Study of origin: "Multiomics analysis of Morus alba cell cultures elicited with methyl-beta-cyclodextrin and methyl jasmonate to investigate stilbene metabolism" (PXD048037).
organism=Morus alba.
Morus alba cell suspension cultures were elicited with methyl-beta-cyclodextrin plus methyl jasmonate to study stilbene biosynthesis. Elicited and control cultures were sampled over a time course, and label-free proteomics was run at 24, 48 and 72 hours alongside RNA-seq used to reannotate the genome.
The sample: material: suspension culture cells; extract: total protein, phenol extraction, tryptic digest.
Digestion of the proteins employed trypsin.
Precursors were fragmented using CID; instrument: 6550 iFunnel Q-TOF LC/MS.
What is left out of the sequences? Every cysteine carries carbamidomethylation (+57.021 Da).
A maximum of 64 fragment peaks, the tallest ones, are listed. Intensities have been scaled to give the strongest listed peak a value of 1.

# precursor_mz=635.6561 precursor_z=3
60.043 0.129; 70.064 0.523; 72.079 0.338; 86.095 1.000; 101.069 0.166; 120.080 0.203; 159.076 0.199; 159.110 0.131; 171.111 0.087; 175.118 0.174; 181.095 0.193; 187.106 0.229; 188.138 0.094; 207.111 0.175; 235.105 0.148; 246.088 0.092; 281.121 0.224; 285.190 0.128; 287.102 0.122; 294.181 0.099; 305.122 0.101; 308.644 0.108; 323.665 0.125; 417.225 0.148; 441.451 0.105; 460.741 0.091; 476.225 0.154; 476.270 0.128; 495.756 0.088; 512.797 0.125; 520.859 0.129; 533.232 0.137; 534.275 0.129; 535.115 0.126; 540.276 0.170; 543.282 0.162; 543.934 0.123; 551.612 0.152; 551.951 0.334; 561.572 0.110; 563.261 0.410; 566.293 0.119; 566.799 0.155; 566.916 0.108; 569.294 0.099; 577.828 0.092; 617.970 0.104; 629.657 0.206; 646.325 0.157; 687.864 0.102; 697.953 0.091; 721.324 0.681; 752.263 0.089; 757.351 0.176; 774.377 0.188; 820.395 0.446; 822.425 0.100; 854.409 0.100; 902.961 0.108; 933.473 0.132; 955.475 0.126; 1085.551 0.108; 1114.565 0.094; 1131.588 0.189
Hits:
1) FSPSNLQPTIVSASWDR | confident, 99%
Modifications: none | Chemical formula: C85H129N23O27 | Theoretical neutral mass: 1903.9428 Da | Explained intensity: 60% | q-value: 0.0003 | Precursor neutral mass: 1903.946 Da | Residues whose order the peaks leave open: F1-S2, P3-N5, P8-T9, S12-A13, W15-D16
Fragment matches:
y1	175.118
y3	476.225
y4	563.261
y6	721.324
y7	820.395
y8	933.473
y10	1131.588
y10++	566.293
b2	235.105
b5	533.232
b6	646.325
b7	774.377
b10	1085.551
y5-H2O++	308.644
y10-NH3	1114.565
b7-NH3	757.351
b8-NH3	854.409
a2	207.111
p-H2O+++	629.657
int SA	159.076
int VS	187.106
int PSNLQ	540.276
imm. S	60.043
imm. P	70.064
imm. V	72.079
imm. L/I	86.095
imm. F	120.080
y10++ isotope	566.799